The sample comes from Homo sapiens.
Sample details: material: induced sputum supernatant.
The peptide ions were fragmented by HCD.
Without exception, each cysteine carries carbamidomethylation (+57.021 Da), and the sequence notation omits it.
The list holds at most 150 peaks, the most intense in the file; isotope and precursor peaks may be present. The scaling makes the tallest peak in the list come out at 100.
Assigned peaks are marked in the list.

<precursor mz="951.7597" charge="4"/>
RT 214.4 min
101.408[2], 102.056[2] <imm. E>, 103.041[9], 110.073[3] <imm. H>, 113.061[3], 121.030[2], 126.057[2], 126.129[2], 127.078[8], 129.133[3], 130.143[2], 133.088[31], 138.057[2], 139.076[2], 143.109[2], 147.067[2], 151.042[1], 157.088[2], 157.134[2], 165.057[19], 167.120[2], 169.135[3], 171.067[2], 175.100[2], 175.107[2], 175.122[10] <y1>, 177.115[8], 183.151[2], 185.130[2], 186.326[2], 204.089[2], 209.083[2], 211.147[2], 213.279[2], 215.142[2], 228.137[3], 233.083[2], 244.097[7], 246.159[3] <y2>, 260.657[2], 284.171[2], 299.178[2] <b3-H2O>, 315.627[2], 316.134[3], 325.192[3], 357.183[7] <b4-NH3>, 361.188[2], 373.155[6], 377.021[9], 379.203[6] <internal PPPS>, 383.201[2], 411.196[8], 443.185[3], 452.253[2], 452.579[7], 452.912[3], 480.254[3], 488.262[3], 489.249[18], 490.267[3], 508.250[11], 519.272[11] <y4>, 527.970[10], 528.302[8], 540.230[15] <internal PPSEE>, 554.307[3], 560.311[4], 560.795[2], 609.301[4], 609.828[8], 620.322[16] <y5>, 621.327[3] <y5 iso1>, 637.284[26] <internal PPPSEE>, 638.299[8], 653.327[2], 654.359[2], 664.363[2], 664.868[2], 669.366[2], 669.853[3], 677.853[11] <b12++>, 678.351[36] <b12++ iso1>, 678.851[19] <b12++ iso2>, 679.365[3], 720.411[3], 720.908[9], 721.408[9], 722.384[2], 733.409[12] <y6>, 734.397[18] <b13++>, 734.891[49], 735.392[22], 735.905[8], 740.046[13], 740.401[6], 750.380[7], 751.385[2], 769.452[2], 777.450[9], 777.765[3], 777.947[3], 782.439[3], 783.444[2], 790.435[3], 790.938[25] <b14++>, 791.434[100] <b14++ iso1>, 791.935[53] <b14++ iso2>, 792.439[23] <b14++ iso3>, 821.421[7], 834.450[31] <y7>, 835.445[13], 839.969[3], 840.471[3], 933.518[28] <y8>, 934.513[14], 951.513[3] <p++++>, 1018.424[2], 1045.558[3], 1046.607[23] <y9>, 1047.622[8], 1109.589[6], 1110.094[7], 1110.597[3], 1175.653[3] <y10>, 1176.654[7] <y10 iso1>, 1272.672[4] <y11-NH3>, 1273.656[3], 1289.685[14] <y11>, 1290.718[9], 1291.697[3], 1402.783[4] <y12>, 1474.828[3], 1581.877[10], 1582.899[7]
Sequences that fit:
- TKSGNTFRPEVHLLPPPSEELALNELVTLTCLAR via the M+1 peak (70%)
- TKSGN[Deamidated]TFRPEVHLLPPPSEELALNELVTLTCLAR (20%)
A deamidated peptide is hard to tell from a heavier isotope of the unmodified one.
Neutral mass: 3803.010 Da (M+1 peak)